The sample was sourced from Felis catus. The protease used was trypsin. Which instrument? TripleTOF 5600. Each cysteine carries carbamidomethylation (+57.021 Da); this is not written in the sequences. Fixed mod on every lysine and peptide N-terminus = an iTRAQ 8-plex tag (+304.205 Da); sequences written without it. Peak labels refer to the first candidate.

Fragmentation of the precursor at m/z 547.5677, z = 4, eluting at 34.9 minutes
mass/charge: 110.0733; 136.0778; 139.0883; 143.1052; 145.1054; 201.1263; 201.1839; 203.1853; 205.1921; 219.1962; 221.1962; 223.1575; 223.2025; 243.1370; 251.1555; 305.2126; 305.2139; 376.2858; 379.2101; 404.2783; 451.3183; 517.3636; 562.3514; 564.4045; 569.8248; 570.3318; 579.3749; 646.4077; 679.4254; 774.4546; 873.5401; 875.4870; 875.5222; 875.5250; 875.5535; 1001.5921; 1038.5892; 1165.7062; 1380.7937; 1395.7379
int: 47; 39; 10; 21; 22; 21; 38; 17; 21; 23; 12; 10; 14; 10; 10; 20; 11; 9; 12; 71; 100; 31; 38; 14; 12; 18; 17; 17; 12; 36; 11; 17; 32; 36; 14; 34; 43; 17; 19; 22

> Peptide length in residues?
The peptide is 13 residues long.

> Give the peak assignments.
451.3183 is y1 +K | 564.4045 is y2 +L | 679.4254 is y3 +D | 875.5250 is b5 | 1038.5892 is b6 +Y | 1395.7379 is b9 +LED | 136.0778 is imm Y | 305.2126 is whole tag

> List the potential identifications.
RATLEYLEDIDLK
Reliability: near certain
Could also be: none close

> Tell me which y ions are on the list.
y1, y2 and y3.

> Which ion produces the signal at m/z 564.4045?
m/z 564.4045, ion y2, the last 2 residues (LK), charge 1+.